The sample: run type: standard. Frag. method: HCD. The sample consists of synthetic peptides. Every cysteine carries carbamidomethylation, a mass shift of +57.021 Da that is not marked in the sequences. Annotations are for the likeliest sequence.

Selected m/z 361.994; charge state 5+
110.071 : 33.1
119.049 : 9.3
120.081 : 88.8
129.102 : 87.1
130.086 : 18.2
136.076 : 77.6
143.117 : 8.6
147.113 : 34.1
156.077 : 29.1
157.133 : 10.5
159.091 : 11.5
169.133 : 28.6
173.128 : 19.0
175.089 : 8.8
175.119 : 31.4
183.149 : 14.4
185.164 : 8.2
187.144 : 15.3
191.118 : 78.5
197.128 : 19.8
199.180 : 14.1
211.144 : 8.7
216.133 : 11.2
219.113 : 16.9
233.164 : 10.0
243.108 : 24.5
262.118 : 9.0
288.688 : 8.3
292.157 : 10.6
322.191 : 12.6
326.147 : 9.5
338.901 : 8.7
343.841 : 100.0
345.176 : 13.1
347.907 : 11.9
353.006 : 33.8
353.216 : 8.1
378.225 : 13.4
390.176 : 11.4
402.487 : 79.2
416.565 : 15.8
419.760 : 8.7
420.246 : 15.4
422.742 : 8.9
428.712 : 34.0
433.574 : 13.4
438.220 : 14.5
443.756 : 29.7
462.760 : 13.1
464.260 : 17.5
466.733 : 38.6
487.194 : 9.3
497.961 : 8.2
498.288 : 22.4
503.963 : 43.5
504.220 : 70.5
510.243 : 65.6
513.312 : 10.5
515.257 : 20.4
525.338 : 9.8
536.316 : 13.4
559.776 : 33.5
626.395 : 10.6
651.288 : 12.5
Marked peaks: 136.076 -> Y immonium | 510.243 -> y7 2+ | 428.712 -> y6 2+ | 559.776 -> y8 2+ | 110.071 -> H immonium | 175.119 -> y1 | 159.091 -> W immonium | 292.157 -> y4 2+
Shortlist:
  YSKPVLVYSWHRDR | good
Mods: none
Elemental formula: C84H124N24O21
Matched intensity: 19%
Bond coverage: 5 of 13
Observed mass: 1804.934 Da